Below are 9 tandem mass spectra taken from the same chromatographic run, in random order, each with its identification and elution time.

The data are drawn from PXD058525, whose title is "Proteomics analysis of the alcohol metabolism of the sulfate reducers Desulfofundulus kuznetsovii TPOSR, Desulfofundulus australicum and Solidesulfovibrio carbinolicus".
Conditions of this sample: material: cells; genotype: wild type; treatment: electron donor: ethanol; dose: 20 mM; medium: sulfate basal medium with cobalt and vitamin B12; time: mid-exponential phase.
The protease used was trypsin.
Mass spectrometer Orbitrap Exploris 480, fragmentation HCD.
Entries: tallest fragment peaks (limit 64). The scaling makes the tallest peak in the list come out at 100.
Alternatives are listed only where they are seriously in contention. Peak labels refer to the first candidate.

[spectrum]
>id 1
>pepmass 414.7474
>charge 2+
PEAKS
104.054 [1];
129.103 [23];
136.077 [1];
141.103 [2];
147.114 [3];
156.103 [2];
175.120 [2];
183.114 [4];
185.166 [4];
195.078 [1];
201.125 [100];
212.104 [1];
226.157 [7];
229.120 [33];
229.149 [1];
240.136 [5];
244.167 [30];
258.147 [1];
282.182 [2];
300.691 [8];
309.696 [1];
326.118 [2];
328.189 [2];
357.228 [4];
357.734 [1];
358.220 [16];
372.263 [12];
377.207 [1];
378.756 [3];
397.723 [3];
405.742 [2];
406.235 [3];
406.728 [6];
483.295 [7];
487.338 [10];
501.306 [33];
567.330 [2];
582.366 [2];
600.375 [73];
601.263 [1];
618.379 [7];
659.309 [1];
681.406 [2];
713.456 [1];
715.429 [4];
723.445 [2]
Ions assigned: 147.114 is y1 +K | 244.167 is y2 +P | 372.263 is y3 +K | 501.306 is y4 +E | 600.375 is y5 +V | 300.691 is y5^2+ | 713.456 is y6 +L | 229.120 is b2 +DL | 328.189 is b3 +V | 129.103 is y1-H2O | 226.157 is y2-H2O | 483.295 is y4-H2O | 582.366 is y5-H2O | 201.125 is a2 | 405.742 is precursor-H2O^2+ | 406.235 is precursor-NH3^2+ | 240.136 is internal-EK-H2O | 258.147 is internal-EK
Likeliest peptide: DLVEKPK (very strong)
Eluted at 7.4 min

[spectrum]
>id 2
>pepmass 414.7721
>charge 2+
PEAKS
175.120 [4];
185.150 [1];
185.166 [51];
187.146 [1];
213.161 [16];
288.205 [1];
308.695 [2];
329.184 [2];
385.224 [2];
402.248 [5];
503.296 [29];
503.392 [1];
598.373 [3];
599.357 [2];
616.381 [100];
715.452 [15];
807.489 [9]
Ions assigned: 175.120 is y1 +R | 288.205 is y2 +L | 402.248 is y3 +N | 503.296 is y4 +T | 616.381 is y5 +I | 308.695 is y5^2+ | 715.452 is y6 +V | 213.161 is b2 +LV | 385.224 is y3-NH3 | 598.373 is y5-H2O | 599.357 is y5-NH3 | 185.166 is a2 | 329.184 is internal-ITN
Likeliest peptide: LVITNLR (very strong)
Eluted at 20.8 min

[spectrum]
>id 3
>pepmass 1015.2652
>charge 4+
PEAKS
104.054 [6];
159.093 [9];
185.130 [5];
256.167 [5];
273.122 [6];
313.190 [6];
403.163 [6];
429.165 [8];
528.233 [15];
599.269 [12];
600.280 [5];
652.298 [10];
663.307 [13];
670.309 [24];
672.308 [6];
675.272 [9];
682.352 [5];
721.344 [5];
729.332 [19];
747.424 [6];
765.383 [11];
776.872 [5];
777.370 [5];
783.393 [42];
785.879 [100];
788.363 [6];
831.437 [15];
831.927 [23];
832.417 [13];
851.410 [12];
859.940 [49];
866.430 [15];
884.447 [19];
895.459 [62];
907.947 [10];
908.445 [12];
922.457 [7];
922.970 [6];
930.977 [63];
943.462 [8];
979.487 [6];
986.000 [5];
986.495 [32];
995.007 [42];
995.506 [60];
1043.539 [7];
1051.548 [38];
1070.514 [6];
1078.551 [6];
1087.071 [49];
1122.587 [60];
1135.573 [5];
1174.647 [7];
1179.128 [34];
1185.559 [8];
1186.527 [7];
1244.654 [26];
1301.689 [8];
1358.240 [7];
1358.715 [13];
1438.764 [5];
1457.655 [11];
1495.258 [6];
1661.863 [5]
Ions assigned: 747.424 is y6 | 1661.863 is y15 | 831.437 is y15^2+ | 859.940 is y16^2+ +G | 895.459 is y17^2+ +A | 930.977 is y18^2+ +A | 995.007 is y19^2+ +Q | 1051.548 is y20^2+ +L | 1087.071 is y21^2+ +A | 1122.587 is y22^2+ +A | 1179.128 is y23^2+ +L | 1244.654 is y24^2+ +M | 429.165 is b4 | 528.233 is b5 +V | 599.269 is b6 +A | 670.309 is b7 +A | 783.393 is b8 +L | 884.447 is b9 +T | 1070.514 is b10 +W | 1185.559 is b11 +D | 1457.655 is b14 +SAN | 922.457 is y18-NH3^2+ | 986.000 is y19-H2O^2+ | 986.495 is y19-NH3^2+ | 1078.551 is y21-NH3^2+ | 652.298 is b7-H2O | 765.383 is b8-H2O | 866.430 is b9-H2O | 185.130 is internal-AL | 256.167 is internal-AAL | 273.122 is internal-SAN | 313.190 is internal-ALQ | 403.163 is internal-TWD | 104.054 is imm. M | 159.093 is imm. W | 995.506 is y19^2+ 13C
Likeliest peptide: TPDDVAALTWDSANLMLAALQAAGPMSGDLAKDREALMK (strong); PTDDVAALTWDSANLMLAALQAAGPMSGDLAKDREALMK (very weak)
The order of two neighbouring residues is in doubt.
Eluted at 55.2 min

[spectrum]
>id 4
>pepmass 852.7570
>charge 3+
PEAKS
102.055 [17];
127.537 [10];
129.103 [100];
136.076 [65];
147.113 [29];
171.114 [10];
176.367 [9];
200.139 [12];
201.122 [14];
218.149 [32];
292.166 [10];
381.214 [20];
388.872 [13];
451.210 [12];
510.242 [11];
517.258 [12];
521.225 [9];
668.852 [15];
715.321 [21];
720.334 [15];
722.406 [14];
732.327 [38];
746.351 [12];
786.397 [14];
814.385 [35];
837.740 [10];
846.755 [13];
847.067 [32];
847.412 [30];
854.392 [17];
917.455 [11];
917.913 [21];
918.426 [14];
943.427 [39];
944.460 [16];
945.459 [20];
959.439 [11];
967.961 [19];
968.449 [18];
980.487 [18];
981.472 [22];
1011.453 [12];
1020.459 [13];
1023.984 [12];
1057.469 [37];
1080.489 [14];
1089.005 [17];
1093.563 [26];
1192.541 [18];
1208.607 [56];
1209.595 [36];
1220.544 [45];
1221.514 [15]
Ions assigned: 147.113 is y1 +K | 218.149 is y2 +A | 381.214 is y3 +Y | 722.406 is y6 +VLE | 980.487 is y8 +EE | 1093.563 is y9 +L | 1208.607 is y10 +D | 668.852 is y11^2+ +K | 451.210 is b3 +RYM | 715.321 is b5 +YT | 814.385 is b6 +V | 943.427 is b7 +E | 1057.469 is b8 +N | 1220.544 is b9 +Y | 732.327 is b11^2+ +KD | 917.913 is b14^2+ +LEE | 1023.984 is b16^2+ +VL | 129.103 is y1-H2O | 200.139 is y2-H2O | 201.122 is y2-NH3 | 786.397 is a6 | 1192.541 is a9 | 846.755 is precursor-H2O^3+ | 847.067 is precursor-NH3^3+ | 292.166 is internal-YK | 102.055 is imm. E | 136.076 is imm. Y
Likeliest peptide: RYMYTVENYKDLEEVLEYAK (very strong)
Eluted at 35.5 min

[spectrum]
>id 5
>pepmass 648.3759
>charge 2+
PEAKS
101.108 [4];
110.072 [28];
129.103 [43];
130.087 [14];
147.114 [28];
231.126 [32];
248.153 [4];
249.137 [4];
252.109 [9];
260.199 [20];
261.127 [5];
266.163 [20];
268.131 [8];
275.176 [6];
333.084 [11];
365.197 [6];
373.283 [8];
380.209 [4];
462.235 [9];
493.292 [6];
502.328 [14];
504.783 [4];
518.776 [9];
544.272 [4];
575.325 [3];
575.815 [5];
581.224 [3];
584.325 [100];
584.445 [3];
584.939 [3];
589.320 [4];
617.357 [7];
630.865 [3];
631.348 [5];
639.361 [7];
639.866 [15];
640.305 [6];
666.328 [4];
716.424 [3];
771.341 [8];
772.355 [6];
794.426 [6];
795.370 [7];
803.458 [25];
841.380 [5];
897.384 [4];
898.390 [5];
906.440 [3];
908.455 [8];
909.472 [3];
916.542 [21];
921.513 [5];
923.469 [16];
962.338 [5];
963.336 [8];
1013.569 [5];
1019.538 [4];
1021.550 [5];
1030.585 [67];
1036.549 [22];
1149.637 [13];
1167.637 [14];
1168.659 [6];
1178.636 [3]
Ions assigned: 147.114 is y1 +K | 260.199 is y2 +L | 373.283 is y3 +L | 502.328 is y4 +E | 617.357 is y5 +D | 716.424 is y6 +V | 803.458 is y7 +S | 916.542 is y8 +I | 1030.585 is y9 +N | 1167.637 is y10 +H | 584.325 is y10^2+ | 266.163 is b2 +KH | 380.209 is b3 +N | 493.292 is b4 +I | 794.426 is b7 +SVD | 923.469 is b8 +E | 462.235 is b8^2+ | 1036.549 is b9 +L | 518.776 is b9^2+ | 1149.637 is b10 +L | 575.325 is b10^2+ | 129.103 is y1-H2O | 130.087 is y1-NH3 | 575.815 is y10-NH3^2+ | 248.153 is b2-H2O | 249.137 is b2-NH3 | 906.440 is b8-NH3 | 101.108 is a1 | 639.866 is precursor-NH3^2+ | 252.109 is internal-HN | 365.197 is internal-HNI | 110.072 is imm. H
Likeliest peptide: KHNISVDELLK (very strong)
Eluted at 18.9 min

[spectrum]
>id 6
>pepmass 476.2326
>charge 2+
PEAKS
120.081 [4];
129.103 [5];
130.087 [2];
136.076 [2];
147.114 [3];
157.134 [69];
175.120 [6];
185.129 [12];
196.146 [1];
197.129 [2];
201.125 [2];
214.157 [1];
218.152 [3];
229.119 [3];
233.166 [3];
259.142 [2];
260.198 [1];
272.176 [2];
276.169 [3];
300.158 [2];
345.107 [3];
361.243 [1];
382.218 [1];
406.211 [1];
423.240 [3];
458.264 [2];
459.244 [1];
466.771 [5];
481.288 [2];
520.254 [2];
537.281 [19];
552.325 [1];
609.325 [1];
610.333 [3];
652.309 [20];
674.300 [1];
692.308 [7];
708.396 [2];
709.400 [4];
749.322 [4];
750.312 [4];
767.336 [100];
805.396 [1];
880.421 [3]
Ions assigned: 175.120 is y1 +R | 276.169 is y2 +T | 423.240 is y3 +F | 537.281 is y4 +N | 652.309 is y5 +D | 767.336 is y6 +D | 880.421 is y7 +I | 185.129 is b2 +AI | 300.158 is b3 +D | 259.142 is y2-NH3 | 406.211 is y3-NH3 | 520.254 is y4-NH3 | 749.322 is y6-H2O | 750.312 is y6-NH3 | 157.134 is a2 | 201.125 is internal-ID-CO | 229.119 is internal-ID | 345.107 is internal-DDN | 120.081 is imm. F
Likeliest peptide: AIDDNFTR (very strong)
Eluted at 15.8 min

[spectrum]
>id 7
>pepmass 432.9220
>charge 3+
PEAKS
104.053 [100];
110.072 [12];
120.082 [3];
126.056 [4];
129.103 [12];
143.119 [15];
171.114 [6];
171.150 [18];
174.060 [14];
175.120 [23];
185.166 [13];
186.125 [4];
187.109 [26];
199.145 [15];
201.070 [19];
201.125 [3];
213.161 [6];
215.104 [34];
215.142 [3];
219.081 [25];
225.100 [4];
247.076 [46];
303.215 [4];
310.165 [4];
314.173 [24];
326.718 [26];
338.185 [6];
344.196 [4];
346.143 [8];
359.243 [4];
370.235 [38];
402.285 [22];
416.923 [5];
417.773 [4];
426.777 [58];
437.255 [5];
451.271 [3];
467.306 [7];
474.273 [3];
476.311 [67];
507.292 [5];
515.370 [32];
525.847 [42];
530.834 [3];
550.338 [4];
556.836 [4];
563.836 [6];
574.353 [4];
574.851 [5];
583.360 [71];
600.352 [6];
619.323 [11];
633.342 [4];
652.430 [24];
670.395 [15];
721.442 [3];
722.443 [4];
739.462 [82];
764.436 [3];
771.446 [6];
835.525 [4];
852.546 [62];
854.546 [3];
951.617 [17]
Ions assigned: 175.120 is y1 +R | 303.215 is y2 +K | 402.285 is y3 +V | 515.370 is y4 +I | 652.430 is y5 +H | 326.718 is y5^2+ | 739.462 is y6 +S | 370.235 is y6^2+ | 852.546 is y7 +L | 426.777 is y7^2+ | 951.617 is y8 +V | 476.311 is y8^2+ | 525.847 is y9^2+ +V | 583.360 is y10^2+ +D | 247.076 is b2 +MD | 346.143 is b3 +V | 722.443 is y6-NH3 | 835.525 is y7-NH3 | 417.773 is y7-H2O^2+ | 467.306 is y8-H2O^2+ | 574.353 is y10-H2O^2+ | 574.851 is y10-NH3^2+ | 219.081 is a2 | 171.150 is internal-VV-CO | 185.166 is internal-VL-CO | 187.109 is internal-DV-CO | 199.145 is internal-VV | 201.125 is internal-LS | 213.161 is internal-VL | 215.104 is internal-DV | 225.100 is internal-SH | 314.173 is internal-DVV | 338.185 is internal-LSH | 437.255 is internal-VLSH | 451.271 is internal-LSHI | 104.053 is imm. M | 110.072 is imm. H
Likeliest peptide: MDVVLSHIVKR (very strong)
Eluted at 19.7 min

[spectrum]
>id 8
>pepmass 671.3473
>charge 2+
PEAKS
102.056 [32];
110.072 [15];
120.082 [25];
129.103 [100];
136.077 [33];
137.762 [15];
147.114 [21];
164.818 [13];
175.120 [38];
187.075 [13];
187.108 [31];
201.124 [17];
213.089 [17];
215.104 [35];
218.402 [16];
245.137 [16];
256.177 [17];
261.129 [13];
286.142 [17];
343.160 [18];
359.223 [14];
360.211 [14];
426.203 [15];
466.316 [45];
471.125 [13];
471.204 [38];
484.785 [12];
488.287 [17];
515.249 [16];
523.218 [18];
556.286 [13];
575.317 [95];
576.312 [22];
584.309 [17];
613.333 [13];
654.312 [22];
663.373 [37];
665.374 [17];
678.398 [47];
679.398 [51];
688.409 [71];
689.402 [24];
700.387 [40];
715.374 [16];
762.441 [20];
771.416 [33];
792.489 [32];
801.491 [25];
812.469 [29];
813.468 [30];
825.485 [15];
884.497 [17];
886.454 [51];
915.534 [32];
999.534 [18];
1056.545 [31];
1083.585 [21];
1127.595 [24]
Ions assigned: 175.120 is y1 +R | 700.387 is y5 | 771.416 is y6 +A | 886.454 is y7 +D | 999.534 is y8 +L | 1056.545 is y9 +G | 1127.595 is y10 +A | 215.104 is b2 +DV | 286.142 is b3 +A | 343.160 is b4 +G | 187.108 is a2 | 102.056 is imm. E
Likeliest peptide: DVAGLDAPELWR (very strong)
Eluted at 34.4 min

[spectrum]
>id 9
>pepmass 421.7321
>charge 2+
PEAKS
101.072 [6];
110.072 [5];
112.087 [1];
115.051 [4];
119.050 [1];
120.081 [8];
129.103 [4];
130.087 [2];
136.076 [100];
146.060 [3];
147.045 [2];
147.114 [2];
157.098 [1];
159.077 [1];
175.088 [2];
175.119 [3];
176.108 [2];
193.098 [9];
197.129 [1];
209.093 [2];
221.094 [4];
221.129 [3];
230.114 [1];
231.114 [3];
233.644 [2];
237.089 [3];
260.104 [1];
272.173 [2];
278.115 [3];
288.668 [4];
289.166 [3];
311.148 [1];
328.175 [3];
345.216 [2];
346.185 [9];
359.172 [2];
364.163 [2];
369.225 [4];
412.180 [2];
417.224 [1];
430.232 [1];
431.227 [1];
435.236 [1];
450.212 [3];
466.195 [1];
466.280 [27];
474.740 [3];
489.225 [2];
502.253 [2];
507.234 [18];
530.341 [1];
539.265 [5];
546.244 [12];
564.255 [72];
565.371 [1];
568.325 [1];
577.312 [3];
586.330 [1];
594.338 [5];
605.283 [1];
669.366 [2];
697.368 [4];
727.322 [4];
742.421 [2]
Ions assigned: 175.119 is y1 +R | 272.173 is y2 +P | 369.225 is y3 +P | 466.280 is y4 +P | 233.644 is y4^2+ | 594.338 is y5 +Q | 577.312 is y5-NH3 | 231.114 is b2-H2O | 359.172 is b3-H2O | 221.129 is a2 | 101.072 is imm. Q | 112.087 is imm. R-NH3 | 120.081 is imm. F
Likeliest peptide: FTQPPPR (very strong)
Eluted at 7.9 min